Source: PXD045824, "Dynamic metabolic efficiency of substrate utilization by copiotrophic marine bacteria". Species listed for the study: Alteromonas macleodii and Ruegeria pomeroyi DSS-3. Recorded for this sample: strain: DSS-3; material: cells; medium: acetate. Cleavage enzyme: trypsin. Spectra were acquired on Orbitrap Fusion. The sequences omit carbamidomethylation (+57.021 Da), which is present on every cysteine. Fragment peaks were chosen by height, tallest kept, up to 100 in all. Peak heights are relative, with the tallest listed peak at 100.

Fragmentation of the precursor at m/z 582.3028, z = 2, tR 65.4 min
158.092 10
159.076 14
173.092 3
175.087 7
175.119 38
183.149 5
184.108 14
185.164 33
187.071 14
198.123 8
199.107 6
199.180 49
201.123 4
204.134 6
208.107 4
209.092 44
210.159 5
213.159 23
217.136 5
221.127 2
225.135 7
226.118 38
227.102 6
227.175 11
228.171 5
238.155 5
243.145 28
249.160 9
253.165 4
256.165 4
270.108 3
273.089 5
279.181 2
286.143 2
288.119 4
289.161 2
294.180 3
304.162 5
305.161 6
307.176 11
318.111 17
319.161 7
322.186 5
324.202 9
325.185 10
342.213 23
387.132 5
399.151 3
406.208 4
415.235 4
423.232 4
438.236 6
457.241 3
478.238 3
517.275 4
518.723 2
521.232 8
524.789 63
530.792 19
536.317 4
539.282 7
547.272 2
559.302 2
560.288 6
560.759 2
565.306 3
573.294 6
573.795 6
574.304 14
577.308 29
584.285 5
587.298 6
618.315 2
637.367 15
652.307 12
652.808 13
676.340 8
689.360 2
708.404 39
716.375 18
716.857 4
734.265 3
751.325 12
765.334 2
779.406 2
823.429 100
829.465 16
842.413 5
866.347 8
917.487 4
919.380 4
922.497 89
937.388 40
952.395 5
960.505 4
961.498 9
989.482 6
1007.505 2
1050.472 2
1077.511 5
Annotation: 175.119 y1 +R; 322.186 y2 +F; 577.308 y5 +PTG; 289.161 y5 2+; 524.789 y9 2+; 187.071 b2 +DA; 318.111 b3 +M; 587.298 b5 +IR; 842.413 b8 +PTG; 989.482 b9 +F; 158.092 y1-NH3; 305.161 y2-NH3; 559.302 y5-H2O; 560.288 y5-NH3; 716.375 y6-NH3; 829.465 y7-NH3; 415.235 y7-NH3 2+; 960.505 y8-NH3; 159.076 a2; 573.294 precursor-H2O 2+; 573.795 precursor-NH3 2+
Suggested sequence: DAMIRPTGFR
P(correct): 98%
Modifications: none
Calculated monoisotopic mass: 1162.5917 Da
Matched intensity: 24%
Bonds covered: 6 of 9
Species: Ruegeria pomeroyi
Apparently also in the isolation window: NKVDATLTFR (2+, m/z 582.82): 243.145 b2; 342.213 b3; 423.232 y3; 457.241 b4; 536.317 y4; 637.367 y5; 708.404 y6; 823.429 y7; 922.497 y8